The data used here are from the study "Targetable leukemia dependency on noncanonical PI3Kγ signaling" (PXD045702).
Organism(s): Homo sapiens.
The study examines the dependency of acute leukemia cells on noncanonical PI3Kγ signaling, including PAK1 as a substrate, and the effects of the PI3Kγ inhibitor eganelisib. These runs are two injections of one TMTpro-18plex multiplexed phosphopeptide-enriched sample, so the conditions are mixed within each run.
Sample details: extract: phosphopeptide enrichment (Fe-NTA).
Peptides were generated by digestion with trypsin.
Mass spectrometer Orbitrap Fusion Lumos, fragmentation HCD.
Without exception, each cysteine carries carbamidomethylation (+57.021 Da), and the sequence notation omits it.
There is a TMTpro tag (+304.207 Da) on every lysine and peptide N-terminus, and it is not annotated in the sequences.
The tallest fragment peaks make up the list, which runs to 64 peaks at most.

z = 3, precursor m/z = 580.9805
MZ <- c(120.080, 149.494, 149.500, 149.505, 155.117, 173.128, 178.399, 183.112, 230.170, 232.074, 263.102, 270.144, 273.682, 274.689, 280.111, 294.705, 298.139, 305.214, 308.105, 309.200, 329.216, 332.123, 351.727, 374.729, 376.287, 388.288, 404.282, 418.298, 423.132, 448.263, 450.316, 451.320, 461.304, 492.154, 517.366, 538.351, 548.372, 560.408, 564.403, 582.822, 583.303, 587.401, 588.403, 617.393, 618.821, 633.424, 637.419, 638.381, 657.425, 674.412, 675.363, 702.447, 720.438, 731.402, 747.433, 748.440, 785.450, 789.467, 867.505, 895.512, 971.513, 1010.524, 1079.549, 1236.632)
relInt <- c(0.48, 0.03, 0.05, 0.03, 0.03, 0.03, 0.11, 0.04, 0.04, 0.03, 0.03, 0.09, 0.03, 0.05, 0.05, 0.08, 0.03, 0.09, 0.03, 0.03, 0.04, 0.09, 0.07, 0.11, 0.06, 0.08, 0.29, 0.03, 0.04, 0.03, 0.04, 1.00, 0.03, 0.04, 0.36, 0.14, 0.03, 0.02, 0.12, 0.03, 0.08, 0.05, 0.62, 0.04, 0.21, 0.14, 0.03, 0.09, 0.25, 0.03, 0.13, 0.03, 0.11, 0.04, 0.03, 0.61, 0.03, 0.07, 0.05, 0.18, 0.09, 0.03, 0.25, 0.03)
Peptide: VIACFDS(ph)LK (99%)
Mods: phosphorylation on S7
Molecular formula: C63[13C]14H128N13[15N]4O23PS
Precursor mass error: +1.1 ppm
Explained intensity: 62%
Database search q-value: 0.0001
Measured neutral mass: 1739.920 Da
Marked peaks:
m/z 451.320: y1
m/z 588.403: b3
m/z 748.440: b4
m/z 120.080: immonium F
m/z 517.366: b2
m/z 404.282: b1
m/z 1079.549: b7-H3PO4
m/z 633.424: y3-H3PO4
m/z 564.403: y2
m/z 374.729: y4-H3PO4++
m/z 720.438: a4
m/z 305.214: whole tag
m/z 376.287: a1
m/z 280.111: internal-CF-CO
m/z 423.132: internal-CFD
m/z 731.402: y3
m/z 263.102: internal-FD
m/z 232.074: internal-AC
m/z 1010.524: b6
m/z 448.263: y5-H3PO4++
m/z 308.105: internal-CF
m/z 560.408: a3